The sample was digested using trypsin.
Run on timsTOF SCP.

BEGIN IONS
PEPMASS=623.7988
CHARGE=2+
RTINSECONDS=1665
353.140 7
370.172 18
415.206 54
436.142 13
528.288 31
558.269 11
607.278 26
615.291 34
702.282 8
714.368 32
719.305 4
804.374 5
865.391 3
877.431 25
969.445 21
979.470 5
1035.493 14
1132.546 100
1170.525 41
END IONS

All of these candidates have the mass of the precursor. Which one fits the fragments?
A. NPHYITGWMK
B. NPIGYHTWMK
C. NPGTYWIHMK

It is C, NPGTYWIHMK. Count of matched b and y ions: 3 for A, 4 for B and 9 for C.

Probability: 0.99
Fragment assignments: 353.140 is b4-NH3+; 370.172 is b4+; 415.206 is y3+; 528.288 is y4+; 558.269 is y9-NH3++; 615.291 is prec-NH3++; 702.282 is b6-NH3+; 714.368 is y5+; 719.305 is b6+; 877.431 is y6+; 969.445 is b8+; 1035.493 is y8+; 1132.546 is y9+